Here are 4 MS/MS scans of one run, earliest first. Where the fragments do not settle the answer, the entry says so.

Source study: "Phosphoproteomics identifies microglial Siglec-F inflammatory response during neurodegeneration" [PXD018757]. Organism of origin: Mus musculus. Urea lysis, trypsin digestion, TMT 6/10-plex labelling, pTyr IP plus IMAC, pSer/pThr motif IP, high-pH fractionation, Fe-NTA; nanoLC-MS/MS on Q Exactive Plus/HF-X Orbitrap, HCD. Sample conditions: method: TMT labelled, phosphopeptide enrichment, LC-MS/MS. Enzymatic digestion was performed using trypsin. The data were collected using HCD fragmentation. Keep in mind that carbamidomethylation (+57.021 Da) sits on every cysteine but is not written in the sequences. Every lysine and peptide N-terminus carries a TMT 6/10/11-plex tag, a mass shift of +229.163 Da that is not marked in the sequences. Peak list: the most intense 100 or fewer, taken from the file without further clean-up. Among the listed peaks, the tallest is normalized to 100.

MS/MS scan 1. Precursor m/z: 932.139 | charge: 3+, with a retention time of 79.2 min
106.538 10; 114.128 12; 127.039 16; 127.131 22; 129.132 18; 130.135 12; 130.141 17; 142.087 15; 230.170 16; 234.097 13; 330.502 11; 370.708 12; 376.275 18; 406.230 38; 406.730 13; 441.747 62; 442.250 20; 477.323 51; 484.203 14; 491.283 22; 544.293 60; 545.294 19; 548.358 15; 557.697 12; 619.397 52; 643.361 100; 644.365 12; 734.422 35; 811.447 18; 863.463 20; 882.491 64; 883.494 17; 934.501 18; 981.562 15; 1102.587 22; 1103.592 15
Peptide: QADVPAAVTDAAATT[+79.9663]PAAEDAATK
Estimated probability: 60%
Other candidates: QADVPAAVT[+79.9663]DAAATTPAAEDAATK 25%; QADVPAAVTDAAAT[+79.9663]TPAAEDAATK 15%
Positional isomers that this scan does not fully resolve.
Annotated peaks for the first candidate: 127.131 is tag reporter | 129.132 is tag reporter | 130.135 is tag reporter | 130.141 is tag reporter | 230.170 is whole tag | 376.275 is y1 | 477.323 is y2 | 484.203 is int(PAAED) | 544.293 is b3 | 545.294 is b3+i | 548.358 is y3 | 619.397 is y4 | 643.361 is b4 | 644.365 is b4+i | 734.422 is y5 | 811.447 is b6 | 863.463 is y6 | 882.491 is b7 | 883.494 is b7+i | 934.501 is y7 | 981.562 is b8 | 1102.587 is y9 | 1103.592 is y9+i

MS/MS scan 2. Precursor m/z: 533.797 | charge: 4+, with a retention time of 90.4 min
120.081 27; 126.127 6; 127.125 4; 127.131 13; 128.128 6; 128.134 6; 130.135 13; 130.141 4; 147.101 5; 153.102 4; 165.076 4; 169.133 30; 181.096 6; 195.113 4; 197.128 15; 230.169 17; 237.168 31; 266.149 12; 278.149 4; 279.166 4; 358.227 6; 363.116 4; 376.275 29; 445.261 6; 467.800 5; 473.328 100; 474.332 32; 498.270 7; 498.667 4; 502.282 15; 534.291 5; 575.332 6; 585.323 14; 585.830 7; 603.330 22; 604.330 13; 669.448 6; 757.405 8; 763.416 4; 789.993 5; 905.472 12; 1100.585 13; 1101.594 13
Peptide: QSGTPGFLT[+79.9663]PPAPVPK
Estimated probability: 98%
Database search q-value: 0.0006 | Residues the ladder does not order: P5-G6, F7-T9, P10-A12, P13-V14
Annotated peaks: 120.081 is immonium F | 126.127 is tag reporter | 127.125 is tag reporter | 127.131 is tag reporter | 128.128 is tag reporter | 128.134 is tag reporter | 130.135 is tag reporter | 130.141 is tag reporter | 169.133 is int(PV-28) | 195.113 is int(PP) | 197.128 is int(PV) | 230.169 is whole tag | 237.168 is y2(2+) | 266.149 is int(PPA) | 358.227 is b1 | 376.275 is y1 | 445.261 is b2 | 467.800 is y7(2+) | 473.328 is y2 | 474.332 is y2+i | 502.282 is b3 | 575.332 is a4 | 585.323 is b4-18 | 603.330 is b4 | 604.330 is b4+i | 669.448 is y4 | 757.405 is b6 | 1100.585 is b9-98 | 1101.594 is b9-98+i

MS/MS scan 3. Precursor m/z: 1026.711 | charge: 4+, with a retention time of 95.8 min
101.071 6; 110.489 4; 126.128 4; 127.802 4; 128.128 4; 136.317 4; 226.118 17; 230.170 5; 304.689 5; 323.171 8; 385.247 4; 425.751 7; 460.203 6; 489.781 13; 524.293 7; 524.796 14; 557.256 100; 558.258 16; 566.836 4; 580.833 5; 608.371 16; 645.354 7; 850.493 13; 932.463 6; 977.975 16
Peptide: QLHIEGAS[+79.9663]LELSDDDTESKTS[+79.9663]DVNDTQPPQSE
Estimated probability: 15%
Other candidates: QLHIEGAS[+79.9663]LELSDDDTES[+79.9663]KTSDVNDTQPPQSE 15%; QLHIEGAS[+79.9663]LELS[+79.9663]DDDTESKTSDVNDTQPPQSE 15%; QLHIEGAS[+79.9663]LELSDDDTESKT[+79.9663]SDVNDTQPPQSE 10%
Positional isomers that this scan does not fully resolve.
Annotated peaks for the first candidate: 101.071 is immonium Q | 126.128 is tag reporter | 128.128 is tag reporter | 226.118 is int(QP) | 230.170 is whole tag | 304.689 is b3(2+) | 323.171 is int(QPP) | 425.751 is b5(2+) | 460.203 is y4 | 489.781 is b7(2+) | 524.293 is b8-98(2+) | 557.256 is y5 | 558.258 is y5+i | 580.833 is b9-98(2+) | 608.371 is b3 | 645.354 is b10-98(2+) | 850.493 is b5

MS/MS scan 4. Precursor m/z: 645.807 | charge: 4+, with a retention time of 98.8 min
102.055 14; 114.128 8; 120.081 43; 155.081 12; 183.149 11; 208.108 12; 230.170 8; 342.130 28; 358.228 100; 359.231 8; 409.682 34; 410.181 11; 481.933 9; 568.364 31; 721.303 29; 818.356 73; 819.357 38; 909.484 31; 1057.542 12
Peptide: QPLPDEFLSS[+79.9663]PLEPGACNGSR
Estimated probability: 75%
Other candidates: QPLPDEFLS[+79.9663]SPLEPGACNGSR 15%
Positional isomers that this scan does not fully resolve.
Annotated peaks for the first candidate: 102.055 is immonium E | 120.081 is immonium F | 155.081 is int(PG) | 208.108 is y4-18(2+) | 230.170 is whole tag | 342.130 is int(PDE) | 358.228 is b1 | 359.231 is b1+i | 409.682 is y8(2+) | 410.181 is y8(2+)+i | 568.364 is b3 | 721.303 is y7 | 818.356 is y8 | 819.357 is y8+i | 909.484 is b6